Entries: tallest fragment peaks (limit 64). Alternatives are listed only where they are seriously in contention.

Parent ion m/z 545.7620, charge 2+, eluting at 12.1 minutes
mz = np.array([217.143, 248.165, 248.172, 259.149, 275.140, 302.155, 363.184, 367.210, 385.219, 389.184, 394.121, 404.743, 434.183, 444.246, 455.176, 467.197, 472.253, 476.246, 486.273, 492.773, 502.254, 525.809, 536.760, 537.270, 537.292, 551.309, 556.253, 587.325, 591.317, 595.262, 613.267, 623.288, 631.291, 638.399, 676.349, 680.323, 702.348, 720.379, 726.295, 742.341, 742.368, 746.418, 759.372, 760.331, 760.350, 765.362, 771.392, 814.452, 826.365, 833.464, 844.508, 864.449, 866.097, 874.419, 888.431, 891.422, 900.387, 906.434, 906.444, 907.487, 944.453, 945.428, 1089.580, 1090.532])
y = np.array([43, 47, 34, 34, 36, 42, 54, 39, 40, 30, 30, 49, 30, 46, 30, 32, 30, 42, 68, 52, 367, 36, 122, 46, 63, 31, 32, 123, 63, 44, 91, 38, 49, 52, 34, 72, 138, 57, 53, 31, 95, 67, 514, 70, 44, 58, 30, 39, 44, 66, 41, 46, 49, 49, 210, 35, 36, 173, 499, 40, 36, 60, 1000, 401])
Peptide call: SPFGDTTHTK
Probability: 99%
Modifications: none
Calculated monoisotopic mass: 1089.5091 Da
Precursor mass error: +0.3 ppm
Explained intensity: 39%
Bond coverage: 8 of 9
Ion assignments: [(248.165, "y(2)"), (302.155, "int(PFG)"), (367.210, "y(3)-18"), (385.219, "y(3)"), (389.184, "b(4)"), (486.273, "y(4)"), (502.254, "y(9)^2"), (536.760, "precursor-18^2"), (587.325, "y(5)"), (702.348, "y(6)"), (742.341, "y(7)-17"), (759.372, "y(7)"), (888.431, "y(8)-18"), (906.434, "y(8)"), (1090.532, "precursor")]

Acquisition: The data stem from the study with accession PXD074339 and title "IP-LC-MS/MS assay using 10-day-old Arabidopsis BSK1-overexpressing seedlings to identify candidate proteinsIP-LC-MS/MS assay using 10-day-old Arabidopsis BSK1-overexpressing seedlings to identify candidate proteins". Species: Arabidopsis thaliana. Protease: trypsin. The mass spectrometer used was timsTOF Pro, with CID as the fragmentation method.